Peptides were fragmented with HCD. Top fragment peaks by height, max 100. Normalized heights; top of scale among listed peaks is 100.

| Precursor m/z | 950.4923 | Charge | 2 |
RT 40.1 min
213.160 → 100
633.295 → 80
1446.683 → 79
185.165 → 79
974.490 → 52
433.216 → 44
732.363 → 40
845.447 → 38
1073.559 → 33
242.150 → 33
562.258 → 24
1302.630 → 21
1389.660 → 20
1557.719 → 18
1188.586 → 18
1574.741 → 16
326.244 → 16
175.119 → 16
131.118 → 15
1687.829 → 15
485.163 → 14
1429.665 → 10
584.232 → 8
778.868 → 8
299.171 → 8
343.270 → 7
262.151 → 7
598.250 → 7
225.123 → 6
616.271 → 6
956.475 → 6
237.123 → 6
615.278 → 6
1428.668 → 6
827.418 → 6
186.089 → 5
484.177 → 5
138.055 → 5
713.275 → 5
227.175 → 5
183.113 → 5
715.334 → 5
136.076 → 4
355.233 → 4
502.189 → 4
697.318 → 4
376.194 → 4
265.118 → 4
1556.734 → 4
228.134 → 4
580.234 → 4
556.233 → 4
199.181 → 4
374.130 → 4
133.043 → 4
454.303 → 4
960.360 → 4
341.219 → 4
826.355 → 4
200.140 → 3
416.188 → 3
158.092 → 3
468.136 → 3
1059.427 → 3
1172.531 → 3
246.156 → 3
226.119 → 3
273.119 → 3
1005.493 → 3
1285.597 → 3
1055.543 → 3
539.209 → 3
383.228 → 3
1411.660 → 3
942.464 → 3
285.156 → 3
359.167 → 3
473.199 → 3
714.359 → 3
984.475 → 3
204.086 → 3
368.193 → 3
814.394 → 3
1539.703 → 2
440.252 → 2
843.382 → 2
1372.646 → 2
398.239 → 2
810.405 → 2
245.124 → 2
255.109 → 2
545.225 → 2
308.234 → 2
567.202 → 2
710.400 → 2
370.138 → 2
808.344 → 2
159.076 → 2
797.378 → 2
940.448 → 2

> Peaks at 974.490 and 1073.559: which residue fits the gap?
The gap amounts to 99.069; the matching residue is valine (V) at residue mass 99.068.

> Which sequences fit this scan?
VILQGSNDVELVAEGNSR - 0.99

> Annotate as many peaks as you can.
158.092,y1-NH3
175.119,y1
185.165,a2
186.089,internal-QG
199.181,internal-IL-CO
213.160,b2
227.175,internal-IL
242.150,internal-LQ
245.124,y2-NH3
255.109,internal-QGS-H2O
262.151,y2
273.119,internal-QGS
299.171,internal-LQG
308.234,b3-H2O
326.244,b3
355.233,internal-ILQ
359.167,y3-NH3
374.130,internal-GSND
376.194,y3
416.188,y4-NH3
433.216,y4
454.303,b4
562.258,y5
616.271,y6-NH3
633.295,y6
714.359,y7-H2O
715.334,y7-NH3
732.363,y7
778.868,y15-H2O^2
810.405,b8-NH3
827.418,b8
845.447,y8
956.475,y9-H2O
974.490,y9
1055.543,b10
1073.559,y10
1188.586,y11
1285.597,y12-NH3
1302.630,y12
1372.646,y13-NH3
1389.660,y13
1428.668,y14-H2O
1429.665,y14-NH3
1446.683,y14
1556.734,y15-H2O
1557.719,y15-NH3
1574.741,y15
1687.829,y16